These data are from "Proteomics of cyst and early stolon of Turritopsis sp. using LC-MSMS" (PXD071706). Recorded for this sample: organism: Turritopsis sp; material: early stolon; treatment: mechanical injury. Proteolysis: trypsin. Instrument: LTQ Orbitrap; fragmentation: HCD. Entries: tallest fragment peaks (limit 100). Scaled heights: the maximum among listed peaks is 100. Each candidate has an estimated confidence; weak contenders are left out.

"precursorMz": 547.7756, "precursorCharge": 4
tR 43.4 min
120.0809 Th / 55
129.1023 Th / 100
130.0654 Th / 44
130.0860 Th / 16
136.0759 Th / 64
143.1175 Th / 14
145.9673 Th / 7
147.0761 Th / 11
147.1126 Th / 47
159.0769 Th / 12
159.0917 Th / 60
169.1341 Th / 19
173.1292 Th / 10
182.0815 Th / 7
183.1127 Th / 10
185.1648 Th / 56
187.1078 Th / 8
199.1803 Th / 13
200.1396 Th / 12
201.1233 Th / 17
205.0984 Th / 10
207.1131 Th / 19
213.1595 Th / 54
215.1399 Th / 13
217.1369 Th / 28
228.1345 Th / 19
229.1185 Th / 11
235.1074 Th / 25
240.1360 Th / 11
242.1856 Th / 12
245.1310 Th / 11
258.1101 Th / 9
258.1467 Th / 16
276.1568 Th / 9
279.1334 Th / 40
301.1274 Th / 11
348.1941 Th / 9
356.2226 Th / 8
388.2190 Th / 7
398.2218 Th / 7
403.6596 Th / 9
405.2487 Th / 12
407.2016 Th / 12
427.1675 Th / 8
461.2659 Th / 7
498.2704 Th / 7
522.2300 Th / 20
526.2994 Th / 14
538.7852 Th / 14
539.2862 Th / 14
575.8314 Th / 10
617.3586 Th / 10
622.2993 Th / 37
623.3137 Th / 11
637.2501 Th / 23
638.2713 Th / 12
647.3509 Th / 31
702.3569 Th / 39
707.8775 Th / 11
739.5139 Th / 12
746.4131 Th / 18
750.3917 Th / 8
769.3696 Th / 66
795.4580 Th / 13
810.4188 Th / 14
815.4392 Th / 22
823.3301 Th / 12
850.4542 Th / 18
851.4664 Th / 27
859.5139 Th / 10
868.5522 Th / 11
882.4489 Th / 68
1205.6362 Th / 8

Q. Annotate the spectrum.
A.
147.11 → y1 +K
276.16 → y2 +E
407.20 → y3 +M
522.23 → y4 +D
637.25 → y5 +D
823.33 → y6 +W
242.19 → b2 +LK
405.25 → b3 +Y
526.30 → b9(2+)
575.83 → b10(2+) +V
129.10 → y1-H2O
130.09 → y1-NH3
258.15 → y2-H2O
403.66 → y6-NH3(2+)
388.22 → b3-NH3
617.36 → b11-H2O(2+)
882.45 → b15-H2O(2+)
647.35 → PIEHGI internal
136.08 → imm(Y)
159.09 → imm(W)

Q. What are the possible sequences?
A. LKYPIEHGIVTNWDDMEK - confident

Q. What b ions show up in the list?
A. b2, b3, b9 and b10.

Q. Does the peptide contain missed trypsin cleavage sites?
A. Number missed: 1, directly after K2.

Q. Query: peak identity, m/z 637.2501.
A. What appears at m/z 637.2501 is y5, namely the last 5 residues (DDMEK), charge 1+.

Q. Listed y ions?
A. y1, y2, y3, y4, y5 and y6.